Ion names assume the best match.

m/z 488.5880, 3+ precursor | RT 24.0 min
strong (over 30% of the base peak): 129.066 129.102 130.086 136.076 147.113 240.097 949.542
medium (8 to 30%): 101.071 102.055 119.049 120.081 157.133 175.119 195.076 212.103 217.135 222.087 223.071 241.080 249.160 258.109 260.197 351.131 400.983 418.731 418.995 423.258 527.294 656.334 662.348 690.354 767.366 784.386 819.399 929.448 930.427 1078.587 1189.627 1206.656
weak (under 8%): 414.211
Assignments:
y1-H2O	129.102
y1	147.113
immonium Y	136.076
y1-NH3	130.086
b2-H2O	240.097
y7	949.542
immonium Q	101.071
y9-NH3	1189.627
b6-NH3	767.366
internal-QELR	527.294
y2	260.197
a1	102.055
b2-NH3	241.080
y6(2+)	418.731
b6	784.386
y8	1078.587
b2	258.109
y5-H2O	662.348
y3	423.258
y9	1206.656
internal-RQE	414.211
Putative peptide: EQQELRQEYLK
How sure: 99%
Molecular formula: C63H102N18O22
Theoretical neutral mass: 1462.7416 Da
Precursor mass error: +0.4 ppm
Explained intensity: 63%

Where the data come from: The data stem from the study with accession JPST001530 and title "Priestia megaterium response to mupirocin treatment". The biological source of the sample is Priestia megaterium NBRC 15308 = ATCC 14581. Experimental condition: strain: NBRC 15308 (ATCC 14581). Cleavage enzyme: trypsin. Analysis was carried out on Q Exactive.